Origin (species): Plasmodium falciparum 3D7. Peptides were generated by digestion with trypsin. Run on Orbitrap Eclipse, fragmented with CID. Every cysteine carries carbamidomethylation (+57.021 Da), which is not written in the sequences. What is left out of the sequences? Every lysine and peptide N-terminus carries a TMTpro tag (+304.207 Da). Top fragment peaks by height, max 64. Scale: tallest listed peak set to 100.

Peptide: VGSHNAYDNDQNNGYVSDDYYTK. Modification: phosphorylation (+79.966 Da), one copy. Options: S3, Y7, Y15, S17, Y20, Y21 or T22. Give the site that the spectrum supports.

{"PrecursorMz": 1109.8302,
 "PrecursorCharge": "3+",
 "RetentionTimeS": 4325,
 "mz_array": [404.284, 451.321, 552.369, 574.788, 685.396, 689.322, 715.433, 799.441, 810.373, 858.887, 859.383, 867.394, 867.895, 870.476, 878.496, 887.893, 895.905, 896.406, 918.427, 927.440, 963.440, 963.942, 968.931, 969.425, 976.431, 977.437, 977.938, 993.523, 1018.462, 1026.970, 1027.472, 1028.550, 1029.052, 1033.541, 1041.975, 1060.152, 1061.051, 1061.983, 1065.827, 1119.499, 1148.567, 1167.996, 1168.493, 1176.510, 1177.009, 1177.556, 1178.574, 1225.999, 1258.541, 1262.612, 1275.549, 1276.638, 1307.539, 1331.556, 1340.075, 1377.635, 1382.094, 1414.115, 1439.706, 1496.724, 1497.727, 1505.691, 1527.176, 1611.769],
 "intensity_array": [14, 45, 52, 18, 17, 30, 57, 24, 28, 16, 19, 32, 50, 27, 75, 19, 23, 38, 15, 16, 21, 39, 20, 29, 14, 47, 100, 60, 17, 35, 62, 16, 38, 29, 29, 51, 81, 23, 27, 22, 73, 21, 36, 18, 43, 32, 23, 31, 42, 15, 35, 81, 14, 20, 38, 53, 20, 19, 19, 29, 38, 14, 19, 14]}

b15++ at 977.437, b16++ at 1026.970 and y7+ at 1275.549 can be matched with the modification on S17, but not with it on Y15. y4+ at 878.496 and y5+ at 993.523 can be matched with the modification on S17, but not with it on Y20. y3+ at 715.433, y4+ at 878.496 and y5+ at 993.523 can be matched with the modification on S17, but not with it on Y21. The modification sits at S17, so the peptide is VGSHNAYDNDQNNGYVS[Phospho]DDYYTK.

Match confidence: 99%
Fragment assignments:
mz,ion
451.32,y1+
552.37,y2+
715.43,y3+
878.50,y4+
993.52,y5+
1275.55,y7+
404.28,b1+
685.40,b4+
799.44,b5+
870.48,b6+
1033.54,b7+
1148.57,b8+
574.79,b8++
1262.61,b9+
1377.64,b10+
689.32,b10++
1505.69,b11+
810.37,b12++
867.39,b13++
895.91,b14++
977.44,b15++
1026.97,b16++
1276.64,y8-H3PO4+
1439.71,y9-H3PO4+
1496.72,y10-H3PO4+
858.89,b13-NH3++
968.93,b15-NH3++
1018.46,b16-NH3++
1176.51,b19-H3PO4++
859.38,b13-NH3++ isotope
867.90,b13++ isotope
896.41,b14++ isotope
969.43,b15-NH3++ isotope
977.94,b15++ isotope
1027.47,b16++ isotope
1177.01,b19-H3PO4++ isotope
1497.73,y10-H3PO4+ isotope